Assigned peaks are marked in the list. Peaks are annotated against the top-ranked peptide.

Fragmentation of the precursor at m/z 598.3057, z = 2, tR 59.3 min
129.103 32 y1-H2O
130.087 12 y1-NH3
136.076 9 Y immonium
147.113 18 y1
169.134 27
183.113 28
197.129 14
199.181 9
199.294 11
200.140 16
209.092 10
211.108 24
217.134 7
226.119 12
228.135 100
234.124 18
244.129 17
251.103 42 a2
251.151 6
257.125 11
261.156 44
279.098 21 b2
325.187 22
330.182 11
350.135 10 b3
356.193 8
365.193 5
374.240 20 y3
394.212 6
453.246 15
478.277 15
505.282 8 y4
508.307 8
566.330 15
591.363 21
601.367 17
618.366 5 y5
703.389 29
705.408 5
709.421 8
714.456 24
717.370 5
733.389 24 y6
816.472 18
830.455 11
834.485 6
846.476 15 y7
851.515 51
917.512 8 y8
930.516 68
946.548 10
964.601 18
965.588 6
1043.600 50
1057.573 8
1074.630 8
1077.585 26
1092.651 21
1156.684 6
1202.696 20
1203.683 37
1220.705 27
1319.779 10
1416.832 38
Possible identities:
1) DYAIDIMQVK, probability 0.99
Modified residues: none | Molecular formula: C53H86N12O17S | Calculated mass: 1194.5955 Da | Bond coverage: 7 of 9 | Protein match: CheR methyltransferase, SAM binding domain protein (cheR, A0A0B7GXL6) | Residues: 42-51

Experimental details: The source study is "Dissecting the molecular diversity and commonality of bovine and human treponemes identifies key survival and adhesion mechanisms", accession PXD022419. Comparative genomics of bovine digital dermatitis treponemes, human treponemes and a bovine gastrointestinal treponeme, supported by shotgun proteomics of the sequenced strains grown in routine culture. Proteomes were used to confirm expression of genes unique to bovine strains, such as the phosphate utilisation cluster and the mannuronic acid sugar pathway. Sample conditions: organism: Treponema phagedenis; material: cell pellet. Protease used: trypsin. The mass spectrometer was Q Exactive.